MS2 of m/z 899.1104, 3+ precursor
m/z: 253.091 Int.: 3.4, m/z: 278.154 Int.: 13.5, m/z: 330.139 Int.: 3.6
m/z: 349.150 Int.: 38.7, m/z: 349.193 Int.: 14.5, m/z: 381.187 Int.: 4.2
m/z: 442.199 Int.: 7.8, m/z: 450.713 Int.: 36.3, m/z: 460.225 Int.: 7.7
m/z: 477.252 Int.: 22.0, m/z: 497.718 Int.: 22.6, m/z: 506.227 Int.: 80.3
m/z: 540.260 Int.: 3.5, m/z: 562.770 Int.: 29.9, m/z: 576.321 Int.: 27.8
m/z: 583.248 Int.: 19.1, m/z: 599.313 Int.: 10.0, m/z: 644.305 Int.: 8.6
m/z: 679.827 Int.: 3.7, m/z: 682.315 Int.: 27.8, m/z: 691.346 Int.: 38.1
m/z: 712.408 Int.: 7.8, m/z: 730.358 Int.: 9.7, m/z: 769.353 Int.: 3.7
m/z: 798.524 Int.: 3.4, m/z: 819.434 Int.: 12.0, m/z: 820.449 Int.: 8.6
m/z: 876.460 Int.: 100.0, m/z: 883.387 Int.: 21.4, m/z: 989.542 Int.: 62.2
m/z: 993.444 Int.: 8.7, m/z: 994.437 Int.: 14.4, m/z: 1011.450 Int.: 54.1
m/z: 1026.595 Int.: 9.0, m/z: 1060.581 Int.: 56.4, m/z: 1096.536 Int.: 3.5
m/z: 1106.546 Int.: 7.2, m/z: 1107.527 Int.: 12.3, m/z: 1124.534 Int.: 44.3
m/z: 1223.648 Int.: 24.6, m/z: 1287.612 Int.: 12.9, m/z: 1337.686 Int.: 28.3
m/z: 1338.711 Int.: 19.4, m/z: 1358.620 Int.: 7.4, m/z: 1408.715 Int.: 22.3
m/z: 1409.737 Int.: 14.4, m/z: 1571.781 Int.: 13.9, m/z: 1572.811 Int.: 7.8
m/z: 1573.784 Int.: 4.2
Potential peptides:
- KDHSDVSNQLYANYAIGKDVQAMK, 0.99
Calculated monoisotopic mass: 2694.3072 Da | Bonds covered: 19 of 23 | Residues the ladder does not order: K1-H3, S4-D5, M23-K24
Matched peaks:
mz,ion
876.46,y8
506.23,b9^2
989.54,y9
1060.58,y10
1011.45,b9
1124.53,b10
349.15,YAN internal
691.35,y6
562.77,b10^2
1337.69,y12
682.32,b6
576.32,y5
1223.65,y11
497.72,b9-NH3^2
1408.72,y13
477.25,y4
883.39,b8
583.25,b5
349.19,y3
994.44,b9-NH3
1571.78,y14
278.15,y2
1287.61,b11
819.43,y7
993.44,b9-H2O
644.31,b11^2
442.20,b8^2
460.23,y4-NH3
1358.62,b12
381.19,b3
679.83,b12^2
769.35,b7
330.14,SNQ internal
1096.54,a10
253.09,DH internal

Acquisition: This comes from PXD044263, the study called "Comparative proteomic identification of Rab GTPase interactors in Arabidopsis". The analysed material came from Arabidopsis thaliana. Sample conditions: strain: Col-0; material: roots; treatment: naphthyl acetic acid; dose: 5 µM; time: 3 days after treatment (17 days growth); medium: 0.3x Murashige and Skoog, 1% sucrose, liquid; extract: anti-GFP co-immunoprecipitation of crosslinked microsomes. Digest: trypsin. The instrument was Q Exactive.